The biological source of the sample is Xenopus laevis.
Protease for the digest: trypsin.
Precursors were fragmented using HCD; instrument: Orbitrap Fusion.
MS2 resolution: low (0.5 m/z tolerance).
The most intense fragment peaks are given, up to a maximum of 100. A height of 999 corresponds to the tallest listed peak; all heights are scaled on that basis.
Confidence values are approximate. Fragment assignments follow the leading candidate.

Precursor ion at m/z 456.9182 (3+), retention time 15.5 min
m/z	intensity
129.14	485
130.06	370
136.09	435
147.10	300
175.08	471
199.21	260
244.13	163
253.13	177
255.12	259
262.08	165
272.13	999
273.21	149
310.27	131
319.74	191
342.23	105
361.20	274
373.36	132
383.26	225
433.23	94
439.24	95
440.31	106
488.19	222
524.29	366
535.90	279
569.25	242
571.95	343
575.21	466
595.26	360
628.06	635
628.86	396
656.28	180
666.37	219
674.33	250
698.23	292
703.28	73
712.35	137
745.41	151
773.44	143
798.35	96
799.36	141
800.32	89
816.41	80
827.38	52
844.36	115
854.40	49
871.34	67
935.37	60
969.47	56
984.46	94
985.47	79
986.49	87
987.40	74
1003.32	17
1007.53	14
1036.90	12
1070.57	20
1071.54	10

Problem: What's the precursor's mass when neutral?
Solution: The neutral mass is 1367.733 Da, from (m/z − 1.00728) × 3.

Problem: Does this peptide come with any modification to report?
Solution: Nope.

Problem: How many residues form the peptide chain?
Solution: Its length is 11 residues.

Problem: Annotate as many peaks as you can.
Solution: 272.13 (y2) | 628.06 (y10^2+) | 175.08 (y1) | 575.21 (y5) | 571.95 (y9^2+) | 199.21 (a2) | 255.12 (y2-NH3) | 383.26 (b3) | 488.19 (y4) | 666.37 (b5) | 986.49 (y8) | 703.28 (y6) | 871.34 (y7-H2O) | 969.47 (y8-NH3)

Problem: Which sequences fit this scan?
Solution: ILRPWQSSEPR
ID confidence: 0.99

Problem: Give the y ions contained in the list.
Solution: y1, y2, y4, y5, y6, y8, y9 and y10.

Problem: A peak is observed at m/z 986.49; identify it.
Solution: The peak at m/z 986.49 belongs to y8, i.e. the last 8 residues (PWQSSEPR), charge 1+.

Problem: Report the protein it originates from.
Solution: Branchpoint-bridging protein (XELAEV_18024162mg, A0A974CX82), residues 330 to 340; the same sequence is also encoded elsewhere (other genes: 1).